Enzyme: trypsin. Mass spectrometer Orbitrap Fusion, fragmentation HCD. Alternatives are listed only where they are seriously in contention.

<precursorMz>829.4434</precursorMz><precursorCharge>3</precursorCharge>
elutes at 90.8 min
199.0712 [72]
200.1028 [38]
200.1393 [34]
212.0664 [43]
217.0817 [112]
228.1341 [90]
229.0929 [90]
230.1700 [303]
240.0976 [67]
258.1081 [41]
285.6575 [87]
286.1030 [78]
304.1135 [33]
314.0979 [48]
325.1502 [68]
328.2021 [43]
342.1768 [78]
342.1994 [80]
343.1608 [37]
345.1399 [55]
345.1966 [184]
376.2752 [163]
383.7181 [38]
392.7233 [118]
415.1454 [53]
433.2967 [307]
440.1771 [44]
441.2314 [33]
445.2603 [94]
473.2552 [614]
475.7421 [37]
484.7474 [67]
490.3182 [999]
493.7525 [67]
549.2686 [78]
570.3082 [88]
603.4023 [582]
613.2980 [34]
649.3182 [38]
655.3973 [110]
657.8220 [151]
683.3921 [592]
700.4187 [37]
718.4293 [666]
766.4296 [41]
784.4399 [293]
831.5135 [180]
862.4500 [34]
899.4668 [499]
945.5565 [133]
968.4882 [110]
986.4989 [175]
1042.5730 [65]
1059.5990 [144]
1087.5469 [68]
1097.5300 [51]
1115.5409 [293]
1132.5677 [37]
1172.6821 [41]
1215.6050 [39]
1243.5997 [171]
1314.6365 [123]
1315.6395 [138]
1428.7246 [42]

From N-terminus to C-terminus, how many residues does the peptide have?
It contains 19 residues.

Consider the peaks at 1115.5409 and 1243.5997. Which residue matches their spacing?
Gap: 128.0588 | Match: glutamine (Q) | Residue mass: 128.0586

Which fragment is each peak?
ion	m/z
internal TD-H2O	199.0712
internal QA	200.1028
internal LN-CO	200.1393
internal TD	217.0817
internal LN	228.1341
internal NN	229.0929
intact tag	230.1700
internal EQ-H2O	240.0976
internal EQ	258.1081
internal TDS-H2O	286.1030
internal TDS	304.1135
internal LNN	342.1768
internal LDL	342.1994
internal NLD	343.1608
internal SEQ	345.1399
b1	345.1966
y1	376.2752
y2	433.2967
a2	445.2603
b2	473.2552
y3	490.3182
b3	570.3082
y4	603.4023
a4	655.3973
b4	683.3921
y5-H2O	700.4187
y5	718.4293
b5-H2O	766.4296
b5	784.4399
y6	831.5135
b6	899.4668
y7	945.5565
b7-H2O	968.4882
b7	986.4989
y8-NH3	1042.5730
y8	1059.5990
a8	1087.5469
b8-H2O	1097.5300
b8	1115.5409
y9	1172.6821
a9	1215.6050
b9	1243.5997
b10	1314.6365
b10 M+1	1315.6395

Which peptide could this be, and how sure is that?
1. [TMT6plex]-DQPLTDSEQALNNLDLGGK[TMT6plex] - almost certain

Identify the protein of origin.
Uncharacterized protein, isoform H (CG17926, M9NFP8), residues 1468 to 1486; it is shared, with other genes numbering 4.

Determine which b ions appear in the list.
b1, b2, b3, b4, b5, b6, b7, b8, b9 and b10.

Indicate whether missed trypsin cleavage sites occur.
The peptide contains none.